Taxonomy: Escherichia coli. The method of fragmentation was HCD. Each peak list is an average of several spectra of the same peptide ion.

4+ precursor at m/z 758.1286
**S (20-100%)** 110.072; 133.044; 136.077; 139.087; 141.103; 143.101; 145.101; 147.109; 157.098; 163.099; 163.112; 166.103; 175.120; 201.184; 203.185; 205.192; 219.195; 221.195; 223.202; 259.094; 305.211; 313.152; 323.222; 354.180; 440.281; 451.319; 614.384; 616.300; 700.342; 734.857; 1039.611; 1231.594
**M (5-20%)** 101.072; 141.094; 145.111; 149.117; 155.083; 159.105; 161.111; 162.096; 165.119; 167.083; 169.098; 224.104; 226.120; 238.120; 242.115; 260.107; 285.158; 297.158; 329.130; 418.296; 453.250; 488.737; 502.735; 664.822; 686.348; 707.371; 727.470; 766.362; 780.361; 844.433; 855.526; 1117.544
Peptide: (+304.21)-LC(+57.02)EHC(+57.02)LNPAC(+57.02)VATC(+57.02)PSGAIYK(+304.21) (99%)
Mods: an iTRAQ 8-plex tag on the N-terminus, carbamidomethylation on C2, carbamidomethylation on C5, carbamidomethylation on C10, carbamidomethylation on C14 and an iTRAQ 8-plex tag on K21; Formula: C115[13C]14H209N35[15N]2O38S4; Calculated mass: 3028.4852 Da; Share of listed intensity explained: 42%; Protein match: Respiratory nitrate reductase 1 beta chain (narH, P11349); Residues: 183-203; Species: Escherichia coli; Order taken from the database: C2-E3, V11-C14, P15-S16, G17-A18
Marked peaks: Imm-H (110.07) | Imm-C(cam) (133.04) | Imm-Y (136.08) | int PSG-H2O (224.10) | int PSG (242.12) | intact tag (305.21) | int PSGA (313.15) | int PAC(+57.02) (329.13) | b1 (418.30) | y1 (451.32) | b5²⁺ (502.74) | y2 (614.38) | b7²⁺ (616.30) | b8²⁺ (664.82) | b9²⁺ (700.34) | b3 (707.37) | y3 (727.47) | b10²⁺ (780.36) | b4 (844.43) | y5 (855.53) | y7 (1039.61) | b6 (1117.54) | b7 (1231.59)